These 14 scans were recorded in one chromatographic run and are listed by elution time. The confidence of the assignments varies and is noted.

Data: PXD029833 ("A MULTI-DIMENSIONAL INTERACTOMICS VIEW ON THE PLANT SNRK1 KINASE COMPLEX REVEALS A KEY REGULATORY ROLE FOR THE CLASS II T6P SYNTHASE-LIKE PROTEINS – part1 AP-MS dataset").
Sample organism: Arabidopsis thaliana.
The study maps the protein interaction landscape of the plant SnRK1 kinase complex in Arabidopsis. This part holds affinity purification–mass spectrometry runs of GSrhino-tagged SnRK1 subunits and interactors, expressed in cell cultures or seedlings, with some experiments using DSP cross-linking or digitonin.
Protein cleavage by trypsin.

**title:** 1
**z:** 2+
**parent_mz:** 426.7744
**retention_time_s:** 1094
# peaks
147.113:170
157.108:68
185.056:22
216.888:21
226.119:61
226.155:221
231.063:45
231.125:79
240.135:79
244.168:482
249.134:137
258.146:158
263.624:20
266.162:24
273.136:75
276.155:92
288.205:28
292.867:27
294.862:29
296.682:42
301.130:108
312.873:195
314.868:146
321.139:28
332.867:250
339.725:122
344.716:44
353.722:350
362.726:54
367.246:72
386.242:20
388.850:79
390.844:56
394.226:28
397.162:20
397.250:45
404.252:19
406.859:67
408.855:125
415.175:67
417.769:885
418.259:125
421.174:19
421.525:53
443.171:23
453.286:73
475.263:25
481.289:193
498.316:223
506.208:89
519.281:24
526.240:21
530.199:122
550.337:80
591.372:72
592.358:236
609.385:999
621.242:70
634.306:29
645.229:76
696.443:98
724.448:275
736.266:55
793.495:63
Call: unidentified

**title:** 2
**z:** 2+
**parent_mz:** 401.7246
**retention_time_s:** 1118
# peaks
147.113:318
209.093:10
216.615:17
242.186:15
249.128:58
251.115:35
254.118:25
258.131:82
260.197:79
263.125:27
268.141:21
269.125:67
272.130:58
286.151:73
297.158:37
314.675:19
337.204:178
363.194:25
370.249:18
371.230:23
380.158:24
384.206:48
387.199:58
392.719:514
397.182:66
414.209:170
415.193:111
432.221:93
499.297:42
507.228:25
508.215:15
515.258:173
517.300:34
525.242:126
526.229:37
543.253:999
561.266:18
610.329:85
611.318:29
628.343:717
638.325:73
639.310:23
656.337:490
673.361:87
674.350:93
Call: EREAGIK - 55%; or none of these - 45%
Peak identities: 147.11: y1 +K; 260.20: y2 +I; 517.30: y5 +EAG; 337.20: y6(2+) +R; 286.15: b2 +ER; 415.19: b3 +E; 543.25: b5 +AG; 272.13: b5(2+); 656.34: b6 +I; 242.19: y2-18; 371.23: y4-17; 268.14: b2-18; 269.13: b2-17; 397.18: b3-18; 525.24: b5-18; 526.23: b5-17; 263.13: b5-18(2+); 638.33: b6-18; 639.31: b6-17; 387.20: a3; 515.26: a5; 628.34: a6; 392.72: precursor-18(2+); 414.21: internal REAG

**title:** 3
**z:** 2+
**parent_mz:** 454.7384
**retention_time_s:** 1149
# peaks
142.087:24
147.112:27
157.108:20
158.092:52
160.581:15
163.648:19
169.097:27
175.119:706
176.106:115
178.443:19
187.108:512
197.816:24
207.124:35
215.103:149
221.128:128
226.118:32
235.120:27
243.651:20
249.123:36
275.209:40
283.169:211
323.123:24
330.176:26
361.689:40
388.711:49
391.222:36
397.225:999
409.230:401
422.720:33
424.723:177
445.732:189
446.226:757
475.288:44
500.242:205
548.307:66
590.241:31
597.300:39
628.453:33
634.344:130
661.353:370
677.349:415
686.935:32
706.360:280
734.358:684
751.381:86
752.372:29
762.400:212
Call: DVERPHR - 85%; or none of these - 15%
Peak identities: 175.12: y1 +R; 409.23: y3 +PH; 283.17: y4(2+) +R; 397.23: y6(2+) +VE; 215.10: b2 +DV; 500.24: b4 +ER; 597.30: b5 +P; 734.36: b6 +H; 157.11: y1-18; 158.09: y1-17; 391.22: y3-18; 548.31: y4-17; 677.35: y5-17; 388.71: y6-17(2+); 187.11: a2; 706.36: a6; 445.73: precursor-18(2+); 446.23: precursor-17(2+); 207.12: internal PH-28; 235.12: internal PH

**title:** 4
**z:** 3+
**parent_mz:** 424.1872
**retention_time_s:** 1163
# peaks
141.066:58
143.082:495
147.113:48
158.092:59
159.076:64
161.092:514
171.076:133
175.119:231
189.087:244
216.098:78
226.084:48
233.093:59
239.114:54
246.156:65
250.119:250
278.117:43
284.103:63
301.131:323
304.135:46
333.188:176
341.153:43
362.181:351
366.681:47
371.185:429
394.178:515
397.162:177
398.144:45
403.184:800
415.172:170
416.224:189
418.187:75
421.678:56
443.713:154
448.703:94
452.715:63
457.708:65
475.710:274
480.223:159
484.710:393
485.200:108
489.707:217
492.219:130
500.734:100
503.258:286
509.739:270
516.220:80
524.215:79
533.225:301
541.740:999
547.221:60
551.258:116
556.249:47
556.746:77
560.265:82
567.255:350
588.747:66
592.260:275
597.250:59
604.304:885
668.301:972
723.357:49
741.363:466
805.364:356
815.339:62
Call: STNYHTSM(ox)SAR - 99%
Peak identities: 175.12: y1 +R; 246.16: y2 +A; 333.19: y3 +S; 480.22: y4 +M(ox); 567.26: y5 +S; 668.30: y6 +T; 805.36: y7 +H; 403.18: y7(2+); 541.74: y9(2+) +NY; 592.26: y10(2+) +T; 189.09: b2 +ST; 158.09: y1-17; 416.22: y4-64; 503.26: y5-64; 604.30: y6-64; 741.36: y7-64; 371.19: y7-64(2+); 394.18: y7-18(2+); 475.71: y8-18(2+); 509.74: y9-64(2+); 533.23: y9-17(2+); 560.27: y10-64(2+); 171.08: b2-18; 161.09: a2; 418.19: precursor-18(3+); 141.07: internal SA-18; 159.08: internal SA; 216.10: internal TN; 239.11: internal HT; 301.13: internal YH; 415.17: internal NYH; 516.22: internal TNYH

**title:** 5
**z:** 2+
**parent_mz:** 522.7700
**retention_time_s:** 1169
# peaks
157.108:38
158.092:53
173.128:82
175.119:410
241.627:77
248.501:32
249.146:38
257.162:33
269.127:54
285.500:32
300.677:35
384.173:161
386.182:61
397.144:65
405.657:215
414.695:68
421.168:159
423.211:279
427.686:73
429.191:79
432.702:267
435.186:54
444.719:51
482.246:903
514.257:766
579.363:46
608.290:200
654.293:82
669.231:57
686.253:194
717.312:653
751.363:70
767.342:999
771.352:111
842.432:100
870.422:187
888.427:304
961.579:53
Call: RHENAYVR - 99%
Peak identities: 175.12: y1 +R; 888.43: y7; 444.72: y7(2+); 423.21: b3 +RHE; 269.13: b4(2+) +N; 608.29: b5 +A; 771.35: b6 +Y; 386.18: b6(2+); 870.42: b7 +V; 157.11: y1-18; 158.09: y1-17; 257.16: y2-17; 842.43: a7; 514.26: precursor-17(2+)

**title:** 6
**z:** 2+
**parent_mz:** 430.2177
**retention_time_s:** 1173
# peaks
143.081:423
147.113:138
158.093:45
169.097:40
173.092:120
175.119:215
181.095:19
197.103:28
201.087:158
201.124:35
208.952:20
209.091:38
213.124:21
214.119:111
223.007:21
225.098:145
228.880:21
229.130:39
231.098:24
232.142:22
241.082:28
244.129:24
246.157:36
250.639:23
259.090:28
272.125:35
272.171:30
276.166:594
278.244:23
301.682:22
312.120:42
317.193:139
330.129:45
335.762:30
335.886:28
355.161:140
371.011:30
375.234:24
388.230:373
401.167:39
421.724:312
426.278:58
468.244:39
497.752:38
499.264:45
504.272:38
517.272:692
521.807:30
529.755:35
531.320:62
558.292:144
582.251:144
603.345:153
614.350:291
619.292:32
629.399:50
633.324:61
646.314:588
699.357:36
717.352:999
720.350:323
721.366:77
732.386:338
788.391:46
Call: AAAEEAAAR - 99%
Peak identities: 175.12: y1 +R; 246.16: y2 +A; 317.19: y3 +A; 388.23: y4 +A; 517.27: y5 +E; 646.31: y6 +E; 717.35: y7 +A; 788.39: y8 +A; 143.08: b2 +AA; 214.12: b3 +A; 158.09: y1-17; 229.13: y2-17; 499.26: y5-18; 173.09: internal AE-28; 201.09: internal AE; 231.10: internal EE-28; 241.08: internal EE-18; 259.09: internal EE; 272.13: internal AAE; 312.12: internal AEE-18; 330.13: internal AEE; 401.17: internal AAEE

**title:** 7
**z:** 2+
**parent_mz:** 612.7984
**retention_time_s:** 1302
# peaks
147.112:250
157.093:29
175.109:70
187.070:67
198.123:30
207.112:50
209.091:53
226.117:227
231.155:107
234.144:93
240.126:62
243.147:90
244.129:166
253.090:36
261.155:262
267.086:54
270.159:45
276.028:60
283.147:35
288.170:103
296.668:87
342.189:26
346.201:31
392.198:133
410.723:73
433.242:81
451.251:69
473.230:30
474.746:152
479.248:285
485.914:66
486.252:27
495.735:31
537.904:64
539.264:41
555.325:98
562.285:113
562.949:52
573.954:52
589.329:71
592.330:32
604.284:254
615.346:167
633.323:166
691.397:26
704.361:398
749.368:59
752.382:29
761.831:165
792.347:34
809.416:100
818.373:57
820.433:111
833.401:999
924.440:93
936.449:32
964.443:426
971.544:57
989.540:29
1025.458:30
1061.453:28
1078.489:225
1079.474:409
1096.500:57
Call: no peptide assigned

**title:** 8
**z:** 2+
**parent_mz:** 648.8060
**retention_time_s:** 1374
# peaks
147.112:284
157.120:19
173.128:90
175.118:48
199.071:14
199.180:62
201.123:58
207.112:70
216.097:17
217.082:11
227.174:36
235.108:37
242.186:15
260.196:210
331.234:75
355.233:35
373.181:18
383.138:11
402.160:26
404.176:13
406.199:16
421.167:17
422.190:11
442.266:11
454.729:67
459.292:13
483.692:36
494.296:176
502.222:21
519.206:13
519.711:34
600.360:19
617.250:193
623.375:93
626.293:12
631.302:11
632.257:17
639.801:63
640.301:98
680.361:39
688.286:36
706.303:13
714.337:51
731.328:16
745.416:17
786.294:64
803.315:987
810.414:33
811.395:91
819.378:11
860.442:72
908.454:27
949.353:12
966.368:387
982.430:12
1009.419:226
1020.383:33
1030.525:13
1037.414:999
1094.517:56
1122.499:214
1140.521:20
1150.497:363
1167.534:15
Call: unknown

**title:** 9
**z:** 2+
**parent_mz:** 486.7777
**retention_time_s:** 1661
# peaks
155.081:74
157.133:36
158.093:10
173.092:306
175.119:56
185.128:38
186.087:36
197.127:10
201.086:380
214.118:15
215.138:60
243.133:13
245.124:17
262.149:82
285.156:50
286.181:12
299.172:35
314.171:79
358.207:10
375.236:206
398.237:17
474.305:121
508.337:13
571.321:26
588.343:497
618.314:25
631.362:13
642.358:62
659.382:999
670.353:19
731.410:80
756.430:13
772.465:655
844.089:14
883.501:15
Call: AEIANVLSR - 99%
Peak identities: 175.12: y1 +R; 262.15: y2 +S; 375.24: y3 +L; 474.31: y4 +V; 588.34: y5 +N; 659.38: y6 +A; 772.47: y7 +I; 201.09: b2 +AE; 314.17: b3 +I; 158.09: y1-17; 245.12: y2-17; 358.21: y3-17; 571.32: y5-17; 642.36: y6-17; 883.50: y8-18; 173.09: a2; 286.18: a3; 157.13: internal IA-28; 185.13: internal IA; 186.09: internal AN; 214.12: internal NV; 215.14: internal EI-28; 243.13: internal EI; 285.16: internal ANV; 299.17: internal IAN; 398.24: internal IANV

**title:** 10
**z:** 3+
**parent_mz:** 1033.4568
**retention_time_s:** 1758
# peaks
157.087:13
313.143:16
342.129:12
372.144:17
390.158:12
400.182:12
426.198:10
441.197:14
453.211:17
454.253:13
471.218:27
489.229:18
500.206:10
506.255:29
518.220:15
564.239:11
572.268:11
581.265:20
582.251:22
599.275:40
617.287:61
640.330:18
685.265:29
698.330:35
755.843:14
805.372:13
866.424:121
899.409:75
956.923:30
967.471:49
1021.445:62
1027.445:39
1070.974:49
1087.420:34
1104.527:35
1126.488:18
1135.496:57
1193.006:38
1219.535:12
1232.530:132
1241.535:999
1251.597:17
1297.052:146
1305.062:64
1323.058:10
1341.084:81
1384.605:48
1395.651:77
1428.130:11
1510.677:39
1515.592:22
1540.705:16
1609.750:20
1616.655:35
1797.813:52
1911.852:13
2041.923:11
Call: VGSSSAQPDEVEDGMVDGSFHTPEWHAAR - 99%
Peak identities: 454.25: y4; 640.33: y5 +W; 866.42: y7 +PE; 967.47: y8 +T; 1104.53: y9 +H; 1251.60: y10 +F; 1395.65: y12 +GS; 698.33: y12(2+); 1510.68: y13 +D; 755.84: y13(2+); 1609.75: y14 +V; 805.37: y14(2+); 1797.81: y16 +GM; 899.41: y16(2+); 956.92: y17(2+) +D; 1021.45: y18(2+) +E; 1070.97: y19(2+) +V; 1135.50: y20(2+) +E; 1193.01: y21(2+) +D; 1241.54: y22(2+) +P; 1341.08: y24(2+) +AQ; 1384.61: y25(2+) +S; 489.23: b6; 617.29: b7 +Q; 1323.06: b25(2+); 1126.49: y20-18(2+); 1232.53: y22-18(2+); 1297.05: y23-17(2+); 400.18: b5-18; 471.22: b6-18; 599.28: b7-18; 1027.45: precursor-18(3+); 342.13: internal PDE; 441.20: internal PDEV; 685.27: internal PDEVED

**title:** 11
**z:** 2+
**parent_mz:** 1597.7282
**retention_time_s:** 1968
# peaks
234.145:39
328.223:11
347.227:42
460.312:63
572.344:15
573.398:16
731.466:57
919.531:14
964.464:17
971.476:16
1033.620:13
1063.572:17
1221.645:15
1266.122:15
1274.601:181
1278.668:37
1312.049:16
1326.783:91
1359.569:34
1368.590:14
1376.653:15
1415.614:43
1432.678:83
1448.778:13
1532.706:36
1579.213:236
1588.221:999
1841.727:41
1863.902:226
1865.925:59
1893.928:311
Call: no confident match

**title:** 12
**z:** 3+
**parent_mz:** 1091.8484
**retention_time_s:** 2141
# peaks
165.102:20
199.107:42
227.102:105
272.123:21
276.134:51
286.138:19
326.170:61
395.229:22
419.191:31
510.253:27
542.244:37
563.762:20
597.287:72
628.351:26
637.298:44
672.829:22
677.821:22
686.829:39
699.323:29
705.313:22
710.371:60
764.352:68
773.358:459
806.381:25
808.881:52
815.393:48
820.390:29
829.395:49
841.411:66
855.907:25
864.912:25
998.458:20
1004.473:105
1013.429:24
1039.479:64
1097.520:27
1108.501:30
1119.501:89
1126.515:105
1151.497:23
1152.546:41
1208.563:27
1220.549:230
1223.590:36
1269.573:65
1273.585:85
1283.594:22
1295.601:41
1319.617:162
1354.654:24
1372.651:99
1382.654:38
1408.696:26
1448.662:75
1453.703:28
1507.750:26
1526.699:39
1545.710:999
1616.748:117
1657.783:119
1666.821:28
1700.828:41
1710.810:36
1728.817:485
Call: FQTEGPDHTIFVGDLAPEVTDYMLSDTFK - 99%
Peak identities: 395.23: y3 +TFK; 510.25: y4 +D; 597.29: y5 +S; 710.37: y6 +L; 841.41: y7 +M; 1004.47: y8 +Y; 1119.50: y9 +D; 1220.55: y10 +T; 1319.62: y11 +V; 1448.66: y12 +E; 1545.71: y13 +P; 773.36: y13(2+); 1616.75: y14 +A; 808.88: y14(2+); 276.13: b2 +FQ; 1013.43: b9; 1126.52: b10 +I; 563.76: b10(2+); 1273.59: b11 +F; 637.30: b11(2+); 1372.65: b12 +V; 686.83: b12(2+); 1657.78: b15 +GDL; 829.40: b15(2+); 1728.82: b16 +A; 864.91: b16(2+); 1382.65: b25(2+); 1108.50: b10-18; 677.82: b12-18(2+); 1526.70: b14-18; 820.39: b15-18(2+); 1710.81: b16-18; 855.91: b16-18(2+); 1700.83: a16; 199.11: internal PE-28; 227.10: internal PE; 272.12: internal VGD; 286.14: internal GDL; 326.17: internal PEV; 419.19: internal FVGD; 542.24: internal PEVTD
Probably co-isolated: DLYGNIVLSGGSTMFPGIADR, charge 2, m/z 1092.05; its peaks: 1208.56: y12; 1295.60: y13; 1408.70: y14; 1507.75: y15

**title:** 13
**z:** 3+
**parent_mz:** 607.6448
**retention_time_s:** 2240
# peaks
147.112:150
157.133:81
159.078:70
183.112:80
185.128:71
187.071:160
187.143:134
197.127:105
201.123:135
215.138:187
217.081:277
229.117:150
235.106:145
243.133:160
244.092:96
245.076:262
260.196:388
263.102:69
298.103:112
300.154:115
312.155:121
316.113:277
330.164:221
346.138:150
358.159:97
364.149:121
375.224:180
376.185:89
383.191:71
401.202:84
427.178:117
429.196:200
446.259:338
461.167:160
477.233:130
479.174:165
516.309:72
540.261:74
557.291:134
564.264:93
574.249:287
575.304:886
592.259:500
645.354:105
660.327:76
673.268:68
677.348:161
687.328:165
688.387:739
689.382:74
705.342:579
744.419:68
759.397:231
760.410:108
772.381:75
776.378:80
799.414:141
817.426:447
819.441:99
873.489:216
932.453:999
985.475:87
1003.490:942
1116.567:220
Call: LDFSEILADEIEADLK - 99%
Peak identities: 147.11: y1 +K; 260.20: y2 +L; 375.22: y3 +D; 446.26: y4 +A; 575.30: y5 +E; 688.39: y6 +I; 817.43: y7 +E; 932.45: y8 +D; 1003.49: y9 +A; 1116.57: y10 +L; 229.12: b2 +LD; 376.19: b3 +F; 592.26: b5 +SE; 705.34: b6 +I; 557.29: y5-18; 799.41: y7-18; 985.48: y9-18; 574.25: b5-18; 687.33: b6-18; 201.12: a2; 564.26: a5; 677.35: a6; 157.13: internal LA-28; 185.13: internal LA; 187.07: internal AD; 215.14: internal EI-28; 217.08: internal SE; 235.11: internal FS; 243.13: internal EI; 245.08: internal DE; 263.10: internal DF; 298.10: internal ADE-18; 300.15: internal LAD; 312.16: internal SEI-18; 316.11: internal ADE; 330.16: internal SEI; 346.14: internal FSE-18; 358.16: internal DEI; 364.15: internal FSE; 429.20: internal LADE; 477.23: internal FSEI; 479.17: internal DFSE

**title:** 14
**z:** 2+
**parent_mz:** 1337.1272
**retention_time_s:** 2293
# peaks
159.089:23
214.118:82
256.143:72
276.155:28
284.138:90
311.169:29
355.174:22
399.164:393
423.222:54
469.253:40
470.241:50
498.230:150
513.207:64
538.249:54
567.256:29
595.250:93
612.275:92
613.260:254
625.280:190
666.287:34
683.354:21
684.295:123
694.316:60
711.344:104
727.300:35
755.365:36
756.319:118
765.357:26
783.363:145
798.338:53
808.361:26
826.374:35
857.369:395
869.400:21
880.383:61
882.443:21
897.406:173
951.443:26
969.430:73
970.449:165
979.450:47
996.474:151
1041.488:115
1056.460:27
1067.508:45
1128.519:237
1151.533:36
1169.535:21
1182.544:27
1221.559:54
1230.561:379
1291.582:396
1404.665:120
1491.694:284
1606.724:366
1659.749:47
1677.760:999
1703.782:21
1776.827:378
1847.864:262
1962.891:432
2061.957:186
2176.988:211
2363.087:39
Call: VNPWDVDAVADSLYSAITMSDFEK - 50%; or VNPWDVDAVADSIYSAITMSDFEK - 50%
Leucine and isoleucine cannot be told apart here.
Peak identities for the first candidate: 276.16: y2 +EK; 423.22: y3 +F; 538.25: y4 +D; 625.28: y5 +S; 756.32: y6 +M; 857.37: y7 +T; 970.45: y8 +I; 1041.49: y9 +A; 1128.52: y10 +S; 1291.58: y11 +Y; 1404.67: y12 +L; 1491.69: y13 +S; 1606.72: y14 +D; 1677.76: y15 +A; 1776.83: y16 +V; 1847.86: y17 +A; 1962.89: y18 +D; 2061.96: y19 +V; 2176.99: y20 +D; 1230.56: y22(2+) +PW; 214.12: b2 +VN; 311.17: b3 +P; 612.28: b5 +WD; 711.34: b6 +V; 826.37: b7 +D; 897.41: b8 +A; 996.47: b9 +V; 1067.51: b10 +A; 1182.54: b11 +D; 1703.78: b16; 1659.75: y15-18; 1221.56: y22-18(2+); 595.25: b5-17; 694.32: b6-17; 808.36: b7-18; 880.38: b8-17; 979.45: b9-17; 256.14: internal PW-28; 284.14: internal PW; 399.16: internal PWD; 498.23: internal PWDV; 513.21: internal NPWD; 613.26: internal PWDVD; 684.30: internal PWDVDA; 159.09: W immonium